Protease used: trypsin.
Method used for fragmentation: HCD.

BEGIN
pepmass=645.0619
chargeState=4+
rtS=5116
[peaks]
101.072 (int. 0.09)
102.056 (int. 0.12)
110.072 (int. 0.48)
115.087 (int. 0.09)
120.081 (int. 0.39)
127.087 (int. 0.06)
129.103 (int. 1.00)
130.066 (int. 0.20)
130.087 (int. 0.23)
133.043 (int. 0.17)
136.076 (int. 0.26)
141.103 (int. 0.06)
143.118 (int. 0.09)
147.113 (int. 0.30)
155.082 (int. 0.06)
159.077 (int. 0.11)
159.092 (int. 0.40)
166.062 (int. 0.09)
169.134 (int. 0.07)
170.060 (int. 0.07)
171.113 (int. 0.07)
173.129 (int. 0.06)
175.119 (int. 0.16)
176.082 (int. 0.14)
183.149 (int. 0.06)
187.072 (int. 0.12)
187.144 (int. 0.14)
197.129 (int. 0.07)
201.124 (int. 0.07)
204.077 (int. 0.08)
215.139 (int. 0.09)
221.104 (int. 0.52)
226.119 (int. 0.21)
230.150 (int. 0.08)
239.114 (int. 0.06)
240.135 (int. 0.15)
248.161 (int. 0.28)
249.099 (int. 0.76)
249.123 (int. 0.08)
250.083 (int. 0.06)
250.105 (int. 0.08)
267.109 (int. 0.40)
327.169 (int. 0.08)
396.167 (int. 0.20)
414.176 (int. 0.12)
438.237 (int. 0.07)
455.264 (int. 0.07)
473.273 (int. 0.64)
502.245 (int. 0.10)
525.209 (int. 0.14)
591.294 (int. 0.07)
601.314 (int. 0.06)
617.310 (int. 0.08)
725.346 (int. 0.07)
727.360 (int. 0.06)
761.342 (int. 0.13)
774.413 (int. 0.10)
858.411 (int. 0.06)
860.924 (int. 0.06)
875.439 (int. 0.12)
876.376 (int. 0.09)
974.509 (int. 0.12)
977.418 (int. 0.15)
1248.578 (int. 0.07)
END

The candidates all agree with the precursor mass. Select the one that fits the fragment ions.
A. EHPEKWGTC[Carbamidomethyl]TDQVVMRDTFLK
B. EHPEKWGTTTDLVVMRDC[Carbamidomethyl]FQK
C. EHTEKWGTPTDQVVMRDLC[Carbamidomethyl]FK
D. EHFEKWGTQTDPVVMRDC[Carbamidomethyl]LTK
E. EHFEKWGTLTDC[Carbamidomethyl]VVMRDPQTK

The answer is E.

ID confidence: very high
Marked peaks: 147.113 [y1]; 248.161 [y2]; 473.273 [y4]; 875.439 [y7]; 974.509 [y8]; 617.310 [y10^2+]; 725.346 [y12^2+]; 860.924 [y15^2+]; 267.109 [b2]; 414.176 [b3]; 129.103 [y1-H2O]; 130.087 [y1-NH3]; 230.150 [y2-H2O]; 455.264 [y4-H2O]; 858.411 [y7-NH3]; 249.099 [b2-H2O]; 396.167 [b3-H2O]; 525.209 [b4-H2O]; 102.056 [a1]; 239.114 [a2]; 159.077 [internal GT]; 187.144 [internal TL-CO]; 197.129 [internal TL-H2O]; 215.139 [internal TL]; 226.119 [internal PQ]; 327.169 [internal PQT]; 502.245 [internal VMRD]; 591.294 [internal FEKW]; 101.072 [imm. Q]; 110.072 [imm. H]; 120.081 [imm. F]; 133.043 [imm. C(cam)]; 159.092 [imm. W]